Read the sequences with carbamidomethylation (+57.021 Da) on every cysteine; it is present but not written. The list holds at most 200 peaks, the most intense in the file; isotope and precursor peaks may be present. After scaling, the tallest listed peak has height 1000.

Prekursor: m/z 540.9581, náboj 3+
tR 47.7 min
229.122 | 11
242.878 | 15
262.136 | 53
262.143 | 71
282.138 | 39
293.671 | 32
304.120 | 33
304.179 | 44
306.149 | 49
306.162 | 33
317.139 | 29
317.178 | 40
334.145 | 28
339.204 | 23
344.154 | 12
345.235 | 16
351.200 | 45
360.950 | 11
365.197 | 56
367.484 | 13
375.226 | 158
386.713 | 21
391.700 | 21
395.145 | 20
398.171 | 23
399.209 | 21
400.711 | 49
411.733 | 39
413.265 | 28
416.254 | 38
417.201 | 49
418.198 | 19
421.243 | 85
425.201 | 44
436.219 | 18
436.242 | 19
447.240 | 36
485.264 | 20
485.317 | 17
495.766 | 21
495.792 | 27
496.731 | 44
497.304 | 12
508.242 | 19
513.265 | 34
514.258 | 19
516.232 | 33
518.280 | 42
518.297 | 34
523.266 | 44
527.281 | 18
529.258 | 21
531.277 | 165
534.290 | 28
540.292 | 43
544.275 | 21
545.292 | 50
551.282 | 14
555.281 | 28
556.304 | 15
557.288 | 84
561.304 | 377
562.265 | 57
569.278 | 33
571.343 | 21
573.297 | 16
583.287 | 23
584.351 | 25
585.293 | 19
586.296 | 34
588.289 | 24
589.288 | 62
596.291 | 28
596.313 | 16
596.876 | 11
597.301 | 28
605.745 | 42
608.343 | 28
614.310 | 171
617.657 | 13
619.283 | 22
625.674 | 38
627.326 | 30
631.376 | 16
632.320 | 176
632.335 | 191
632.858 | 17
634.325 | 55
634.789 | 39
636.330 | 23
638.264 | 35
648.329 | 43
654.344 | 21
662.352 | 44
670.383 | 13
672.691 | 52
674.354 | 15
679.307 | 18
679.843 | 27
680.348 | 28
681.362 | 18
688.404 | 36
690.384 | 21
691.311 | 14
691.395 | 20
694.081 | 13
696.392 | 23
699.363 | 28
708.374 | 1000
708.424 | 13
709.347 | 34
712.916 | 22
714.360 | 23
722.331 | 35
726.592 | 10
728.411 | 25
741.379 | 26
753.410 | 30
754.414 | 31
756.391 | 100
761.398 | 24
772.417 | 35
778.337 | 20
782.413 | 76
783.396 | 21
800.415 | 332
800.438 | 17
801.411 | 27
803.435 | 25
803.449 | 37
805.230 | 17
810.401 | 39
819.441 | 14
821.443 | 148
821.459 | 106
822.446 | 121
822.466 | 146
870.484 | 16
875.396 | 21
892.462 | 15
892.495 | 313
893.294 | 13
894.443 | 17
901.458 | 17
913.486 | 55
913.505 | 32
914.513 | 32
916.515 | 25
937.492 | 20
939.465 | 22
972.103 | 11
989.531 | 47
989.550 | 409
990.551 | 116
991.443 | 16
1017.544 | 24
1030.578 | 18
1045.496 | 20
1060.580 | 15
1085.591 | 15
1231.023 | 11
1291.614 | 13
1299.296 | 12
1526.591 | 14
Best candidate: SKLSDTPAIFWLDK
Certainty: high
PTMs: none
Molecular formula: C76H117N17O22
Precursor mass error: -2.1 ppm
Explained intensity: 50%
Bond coverage: 9 of 13
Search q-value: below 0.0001
Protein match: Isocitrate dehydrogenase [NADP] (D1632_09180, A0A3M7LB53)
Measured neutral mass: 1619.852 Da
Stretches of unproven order: S1-S4, D13-K14
Fragment annotation:
262.136: y2
375.226: y3
561.304: y4
708.374: y5
821.459: y6
892.495: y7
989.550: y8
416.254: b4
531.277: b5
632.320: b6
365.197: b7^2
800.415: b8
400.711: b8^2
913.505: b9
1060.580: b10
544.275: y4-NH3
803.449: y6-H2O
513.265: b5-H2O
514.258: b5-NH3
614.310: b6-H2O
782.413: b8-H2O
783.396: b8-NH3
391.700: b8-H2O^2
772.417: a8
417.201: internal-LSDT
447.240: internal-IFW
518.280: internal-AIFW
562.265: internal-FWLD
728.411: internal-PAIFWL
801.411: b8 13C
914.513: b9 13C
990.551: y8 13C

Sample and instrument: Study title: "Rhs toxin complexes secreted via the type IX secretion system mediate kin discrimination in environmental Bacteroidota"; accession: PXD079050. In terms of species, the sample is from Chryseobacterium nematophagum. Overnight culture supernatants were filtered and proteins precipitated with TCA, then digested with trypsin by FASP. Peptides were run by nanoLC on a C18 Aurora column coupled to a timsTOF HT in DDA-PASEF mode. Conditions of this sample: material: culture supernatant (secreted proteins); time: overnight culture; extract: TCA precipitation. The peptides result from digestion with trypsin. Spectra from timsTOF HT.